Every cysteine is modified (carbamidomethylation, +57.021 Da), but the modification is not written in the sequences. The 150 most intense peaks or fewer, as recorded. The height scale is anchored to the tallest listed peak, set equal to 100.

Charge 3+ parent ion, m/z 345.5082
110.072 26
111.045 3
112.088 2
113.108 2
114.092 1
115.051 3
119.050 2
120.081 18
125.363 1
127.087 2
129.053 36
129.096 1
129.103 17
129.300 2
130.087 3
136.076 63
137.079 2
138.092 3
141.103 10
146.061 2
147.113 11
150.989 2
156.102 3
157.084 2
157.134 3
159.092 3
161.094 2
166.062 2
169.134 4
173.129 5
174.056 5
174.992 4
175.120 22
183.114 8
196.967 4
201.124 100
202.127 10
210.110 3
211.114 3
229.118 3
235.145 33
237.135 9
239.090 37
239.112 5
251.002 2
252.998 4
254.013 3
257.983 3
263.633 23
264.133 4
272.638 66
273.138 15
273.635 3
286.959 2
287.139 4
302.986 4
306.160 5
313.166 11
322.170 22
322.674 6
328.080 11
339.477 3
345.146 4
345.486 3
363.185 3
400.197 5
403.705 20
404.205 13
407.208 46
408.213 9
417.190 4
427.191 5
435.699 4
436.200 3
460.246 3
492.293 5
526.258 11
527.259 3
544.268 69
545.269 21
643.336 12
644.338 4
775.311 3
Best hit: DLYVHTMR (0.99)
Molecular formula: C45H71N13O13S
Intensity explained: 66%
Protein match: Integrator complex subunit 8 (INTS8, Q75QN2)
Precursor neutral mass: 1033.503 Da
Annotated peaks: 110.072: imm(H), 112.088: imm(R-NH3), 136.076: imm(Y), 137.079: imm(Y) 13C, 175.120: y1, 201.124: a2, 202.127: a2 13C, 229.118: b2, 237.135: VH internal, 263.633: y4-H2O++, 264.133: y4-H2O++ 13C, 272.638: y4++, 273.138: y4++ 13C, 306.160: y2, 313.166: y5-H2O++, 322.170: y5++, 322.674: y5++ 13C, 400.197: YVH internal, 403.705: y6++, 404.205: y6++ 13C, 407.208: y3, 408.213: y3 13C, 460.246: y7++, 526.258: y4-H2O, 527.259: y4-H2O 13C, 544.268: y4, 545.269: y4 13C, 643.336: y5, 644.338: y5 13C

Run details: Biological source: Homo sapiens. The protease used was trypsin. Method used for fragmentation: HCD.